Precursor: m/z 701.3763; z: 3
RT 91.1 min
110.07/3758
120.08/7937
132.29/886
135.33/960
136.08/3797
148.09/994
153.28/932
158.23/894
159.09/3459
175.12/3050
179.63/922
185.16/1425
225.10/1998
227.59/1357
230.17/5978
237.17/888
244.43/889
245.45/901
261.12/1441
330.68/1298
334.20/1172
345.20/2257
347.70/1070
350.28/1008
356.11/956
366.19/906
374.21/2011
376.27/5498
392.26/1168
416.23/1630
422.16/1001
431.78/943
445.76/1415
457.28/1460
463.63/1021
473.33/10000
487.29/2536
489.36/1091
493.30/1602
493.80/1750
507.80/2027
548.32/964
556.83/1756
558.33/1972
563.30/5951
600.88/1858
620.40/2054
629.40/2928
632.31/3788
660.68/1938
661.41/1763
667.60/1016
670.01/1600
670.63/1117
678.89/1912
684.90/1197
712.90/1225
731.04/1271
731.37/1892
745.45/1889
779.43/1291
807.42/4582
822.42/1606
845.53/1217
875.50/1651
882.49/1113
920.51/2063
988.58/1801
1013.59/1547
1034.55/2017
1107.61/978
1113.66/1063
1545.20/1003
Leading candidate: [TMT6plex]-N[Deamidated]AFPFINWDFFPK[TMT6plex] (confident)
Modifications: a TMT 6/10/11-plex tag on the N-terminus, deamidation on N1 and a TMT 6/10/11-plex tag on K13
Elemental formula: C100[13C]8H146N18[15N]2O23
Backbone bonds with an ion: 10 of 12
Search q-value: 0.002
Source protein: Keratinocyte differentiation-associated protein (Krtdap, Q3V2T4)
Protein positions: 78-90
Stretches of unproven order: P4-F5, D9-F10
Identified fragments: 376.27 is y1, 473.33 is y2, 237.17 is y2^2, 620.40 is y3, 882.49 is y5, 345.20 is b1, 416.23 is b2, 563.30 is b3, 807.42 is b5, 920.51 is b6, 1034.55 is b7, 779.43 is a5, 120.08 is Imm-F, 159.09 is Imm-W, 230.17 is intact tag

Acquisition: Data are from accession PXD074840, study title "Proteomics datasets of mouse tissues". Organism of origin: Mus musculus. The sample: strain: C57BL/6N; sex: male and female mixed in TMT set. The proteins were cleaved with trypsin. Precursors were fragmented using HCD; instrument: Orbitrap Exploris 240.